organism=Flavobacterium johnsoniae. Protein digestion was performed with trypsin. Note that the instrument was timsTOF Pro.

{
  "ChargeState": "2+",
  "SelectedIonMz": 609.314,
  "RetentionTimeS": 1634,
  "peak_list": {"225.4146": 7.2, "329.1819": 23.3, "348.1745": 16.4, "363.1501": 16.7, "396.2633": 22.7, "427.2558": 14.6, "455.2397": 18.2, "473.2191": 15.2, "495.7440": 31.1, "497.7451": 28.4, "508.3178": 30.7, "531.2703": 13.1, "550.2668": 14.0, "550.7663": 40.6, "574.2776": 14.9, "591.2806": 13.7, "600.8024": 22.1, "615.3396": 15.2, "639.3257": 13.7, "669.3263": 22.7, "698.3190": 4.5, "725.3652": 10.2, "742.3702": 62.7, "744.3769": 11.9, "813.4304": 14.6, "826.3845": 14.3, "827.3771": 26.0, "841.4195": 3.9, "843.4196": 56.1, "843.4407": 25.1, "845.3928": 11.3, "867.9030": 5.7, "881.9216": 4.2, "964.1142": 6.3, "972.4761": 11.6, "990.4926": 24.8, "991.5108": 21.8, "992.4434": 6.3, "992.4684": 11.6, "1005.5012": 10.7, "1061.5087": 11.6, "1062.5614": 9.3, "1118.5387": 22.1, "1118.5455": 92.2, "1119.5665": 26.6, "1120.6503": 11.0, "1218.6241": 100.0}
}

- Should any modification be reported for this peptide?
  None to report.

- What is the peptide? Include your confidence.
  - VGAFTDIHTEK | almost certain, 99%

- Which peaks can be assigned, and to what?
  y8(2+): 495.7440
y9(2+): 531.2703
y10-18(2+): 550.7663
b6: 591.2806
precursor-17(2+): 600.8024
y6: 742.3702
y7-17: 826.3845
b8: 841.4195
y7: 843.4196
y8-18: 972.4761
y8: 990.4926
y9: 1061.5087
y10: 1118.5455

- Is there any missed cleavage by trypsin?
  No missed cleavages.